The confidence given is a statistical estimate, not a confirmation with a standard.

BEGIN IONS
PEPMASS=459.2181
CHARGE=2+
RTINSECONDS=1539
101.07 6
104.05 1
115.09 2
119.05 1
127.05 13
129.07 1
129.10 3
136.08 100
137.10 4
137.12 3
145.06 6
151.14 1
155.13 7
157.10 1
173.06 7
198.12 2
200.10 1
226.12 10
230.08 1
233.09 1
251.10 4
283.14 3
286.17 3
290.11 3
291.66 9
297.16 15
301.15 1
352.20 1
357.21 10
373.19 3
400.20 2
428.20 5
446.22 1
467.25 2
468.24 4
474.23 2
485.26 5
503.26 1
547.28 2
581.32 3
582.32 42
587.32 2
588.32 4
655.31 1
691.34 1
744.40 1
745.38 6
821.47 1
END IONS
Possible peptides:
1) GDYPQAMK[+8.0142]: 99%
Precursor error: +1.4 ppm
Intensity explained: 80%
Cleavages seen: 6 of 7
Order not shown by the fragments: G1-D2
Assignments: {"imm(Q)": 101.07, "imm(M)": 104.05, "imm(Y)": 136.08, "y1-H2O": 137.12, "a2": 145.06, "y1": 155.13, "b2": 173.06, "int PQ-CO": 198.12, "int QA": 200.10, "int PQ": 226.12, "y2": 286.17, "y5++": 291.66, "int PQA": 297.16, "y3": 357.21, "y6++": 373.19, "int PQAM": 428.20, "y4-H2O": 467.25, "y4-NH3": 468.24, "y4": 485.26, "y5": 582.32, "y6": 745.38}

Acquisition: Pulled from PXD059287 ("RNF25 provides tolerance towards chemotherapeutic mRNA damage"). The analysed material came from Homo sapiens. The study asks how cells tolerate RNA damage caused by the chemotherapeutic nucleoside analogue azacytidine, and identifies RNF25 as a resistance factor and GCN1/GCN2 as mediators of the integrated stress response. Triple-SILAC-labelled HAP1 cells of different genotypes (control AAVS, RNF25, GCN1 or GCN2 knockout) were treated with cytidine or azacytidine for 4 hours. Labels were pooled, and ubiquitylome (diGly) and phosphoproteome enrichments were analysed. Recorded for this sample: strain: HAP1; material: cells; dose: 5 µM; time: 4 hours; extract: diGly (ubiquitin remnant) peptide enrichment. Peptides were generated by digestion with trypsin. Precursors were fragmented using HCD; instrument: Q Exactive Plus.